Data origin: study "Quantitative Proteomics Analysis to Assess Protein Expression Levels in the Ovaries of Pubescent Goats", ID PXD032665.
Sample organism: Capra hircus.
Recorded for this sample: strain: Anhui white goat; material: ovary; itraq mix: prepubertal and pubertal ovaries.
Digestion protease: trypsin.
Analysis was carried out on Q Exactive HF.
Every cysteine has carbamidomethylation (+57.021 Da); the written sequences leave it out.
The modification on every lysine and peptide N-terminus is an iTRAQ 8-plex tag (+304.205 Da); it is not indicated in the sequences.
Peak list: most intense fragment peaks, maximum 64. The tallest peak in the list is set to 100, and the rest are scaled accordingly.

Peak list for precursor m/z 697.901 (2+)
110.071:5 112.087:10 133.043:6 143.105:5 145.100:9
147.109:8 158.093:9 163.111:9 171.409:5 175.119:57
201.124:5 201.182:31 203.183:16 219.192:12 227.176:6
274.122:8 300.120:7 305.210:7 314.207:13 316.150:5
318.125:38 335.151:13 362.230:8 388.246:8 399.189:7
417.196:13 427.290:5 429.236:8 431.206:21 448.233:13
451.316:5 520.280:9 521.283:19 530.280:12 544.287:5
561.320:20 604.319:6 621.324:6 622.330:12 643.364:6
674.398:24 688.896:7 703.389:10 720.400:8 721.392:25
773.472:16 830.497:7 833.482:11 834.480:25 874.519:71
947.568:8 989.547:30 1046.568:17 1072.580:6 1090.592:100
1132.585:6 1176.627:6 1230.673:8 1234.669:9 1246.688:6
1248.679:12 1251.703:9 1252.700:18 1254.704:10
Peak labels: {"immonium R-NH3": 112.087, "immonium C(cam)": 133.043, "y1-NH3": 158.093, "y1": 175.119, "TV internal": 201.124, "LI internal": 227.176, "LC internal": 274.122, "tag ion": 305.210, "TVL internal": 314.207, "DTV internal": 316.150, "y2-NH3": 318.125, "y2": 335.151, "TVLI internal": 427.290, "DTVL internal": 429.236, "y3-NH3": 431.206, "y3": 448.233, "b2": 521.283, "y4-NH3": 544.287, "y4": 561.320, "b3-H2O": 604.319, "b3": 622.330, "y5": 674.398, "p-H2O²⁺": 688.896, "b4-H2O": 703.389, "b4": 721.392, "y6": 773.472, "b5": 834.480, "y7": 874.519, "b6": 947.568, "y8": 989.547}
Candidate sequences:
#1 TDTVLILCR (99%)
Modified residues: only the fixed ones
Chemical formula: C53[13C]7H107N16[15N]O18S
Explained intensity: 55%
Bonds covered: 8 of 8
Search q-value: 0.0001
Precursor neutral mass: 1393.787 Da
Order not fixed by the main ion series: none